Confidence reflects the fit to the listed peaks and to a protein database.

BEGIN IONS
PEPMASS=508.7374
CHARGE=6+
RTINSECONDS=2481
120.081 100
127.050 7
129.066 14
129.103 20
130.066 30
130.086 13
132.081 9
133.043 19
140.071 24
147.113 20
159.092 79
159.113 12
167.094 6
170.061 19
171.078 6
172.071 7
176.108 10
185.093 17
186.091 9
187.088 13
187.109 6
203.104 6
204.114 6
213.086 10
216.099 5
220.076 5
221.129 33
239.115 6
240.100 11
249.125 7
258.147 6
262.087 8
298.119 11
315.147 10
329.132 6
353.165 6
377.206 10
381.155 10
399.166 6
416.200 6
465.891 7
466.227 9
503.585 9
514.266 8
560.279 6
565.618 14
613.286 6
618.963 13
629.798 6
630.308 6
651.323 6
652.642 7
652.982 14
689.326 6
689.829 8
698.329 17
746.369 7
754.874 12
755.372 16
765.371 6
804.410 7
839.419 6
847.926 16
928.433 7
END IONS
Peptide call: ETWQQGNTFTC[Carbamidomethyl]SVLHEGLH[Carbamidomethyl]NHHTEK - 45%; or ETWQQGNTFTC[Carbamidomethyl]SVLHE[Carbamidomethyl]GLHNHHTEK - 15%; or ETWQQGNTFTC[Carbamidomethyl]SVLH[Carbamidomethyl]EGLHNHHTEK - 10%
Precursor neutral mass: 3046.381 Da
Annotated peaks (first sequence): imm F 120.081, imm W 159.092, y1-H2O 129.103, y1 147.113, imm C(cam) 133.043, y11^2+ 698.329, y12^2+ M+1 755.372, y14^2+ 847.926, y16^3+ M+1 652.982, y14^3+ 565.618, y1-NH3 130.086, y15^3+ 618.963, y12^2+ 754.874, int(SV-CO) 159.113, b2-H2O 213.086, y3 377.206, int(WQ) 315.147, y12^3+ 503.585, y11^3+ M+1 466.227, int(TC[Carbamidomethyl]) 262.087, y4 514.266, y11-H2O^2+ M+1 689.829, y11^3+ 465.891, y4-NH3^2+ 249.125, y12-NH3^2+ 746.369, y13^2+ 804.410, int(GN) 172.071, y16^3+ 652.642, y14-NH3^2+ 839.419, y6 765.371, b3-H2O 399.166, y2-H2O 258.147, y10^2+ 629.798, int(HT) 239.115, y11-H2O^2+ 689.326, y5 651.323, int(SV) 187.109, a2 203.104, int(NT) 216.099

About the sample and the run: Origin (species): Homo sapiens. Sample conditions: strain: HEK293T; material: cell lysate; genotype: overexpression of Flag-GPX4; extract: anti-Flag immunoprecipitation. Enzymatic digestion was performed using trypsin. Spectra were acquired by HCD fragmentation; the instrument was LTQ Orbitrap.